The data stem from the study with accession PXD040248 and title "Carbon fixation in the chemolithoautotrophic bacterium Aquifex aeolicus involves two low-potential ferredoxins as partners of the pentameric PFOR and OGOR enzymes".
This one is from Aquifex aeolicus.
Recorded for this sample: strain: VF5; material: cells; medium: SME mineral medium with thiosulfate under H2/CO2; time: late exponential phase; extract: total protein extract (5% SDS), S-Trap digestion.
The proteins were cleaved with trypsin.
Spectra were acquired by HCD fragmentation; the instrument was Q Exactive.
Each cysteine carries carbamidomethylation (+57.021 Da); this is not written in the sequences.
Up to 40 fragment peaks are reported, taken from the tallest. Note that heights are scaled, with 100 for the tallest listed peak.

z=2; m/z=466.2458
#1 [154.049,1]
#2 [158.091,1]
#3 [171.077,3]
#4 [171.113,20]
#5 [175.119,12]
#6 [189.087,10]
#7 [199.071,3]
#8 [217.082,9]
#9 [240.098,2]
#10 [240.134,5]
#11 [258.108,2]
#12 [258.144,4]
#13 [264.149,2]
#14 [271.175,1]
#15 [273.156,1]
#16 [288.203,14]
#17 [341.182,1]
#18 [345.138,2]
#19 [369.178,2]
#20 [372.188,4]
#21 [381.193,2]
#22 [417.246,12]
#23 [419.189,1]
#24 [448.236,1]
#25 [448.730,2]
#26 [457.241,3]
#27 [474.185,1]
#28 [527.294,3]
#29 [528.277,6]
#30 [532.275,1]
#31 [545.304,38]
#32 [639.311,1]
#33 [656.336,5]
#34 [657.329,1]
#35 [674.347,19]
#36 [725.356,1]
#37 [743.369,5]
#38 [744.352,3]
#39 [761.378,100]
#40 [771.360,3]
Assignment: GLSEQELR
Confidence in the match: very high
Modifications: none
Formula: C38H66N12O15
Calculated monoisotopic mass: 930.4771 Da
Precursor mass error: -0.0 ppm
Bond coverage: 6 of 7
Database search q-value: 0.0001
From protein: Cytochrome c552 (cycB1, O66981)
Protein positions: 149-156
Taxon: Aquifex aeolicus
Stretches of unproven order: G1-L2
Annotation: 158.091 (y1-NH3); 171.113 (b2); 175.119 (y1); 189.087 (internal-SE-CO); 199.071 (internal-SE-H2O); 217.082 (internal-SE); 240.098 (internal-EQ-H2O); 240.134 (b3-H2O); 258.108 (internal-EQ); 258.144 (b3); 264.149 (y4-H2O 2+); 271.175 (y2-NH3); 273.156 (y4 2+); 288.203 (y2); 345.138 (internal-SEQ); 369.178 (b4-H2O); 372.188 (y6-H2O 2+); 381.193 (y6 2+); 417.246 (y3); 457.241 (p-H2O 2+); 474.185 (internal-SEQE); 527.294 (y4-H2O); 528.277 (y4-NH3); 545.304 (y4); 656.336 (y5-H2O); 674.347 (y5); 743.369 (y6-H2O); 744.352 (y6-NH3); 761.378 (y6)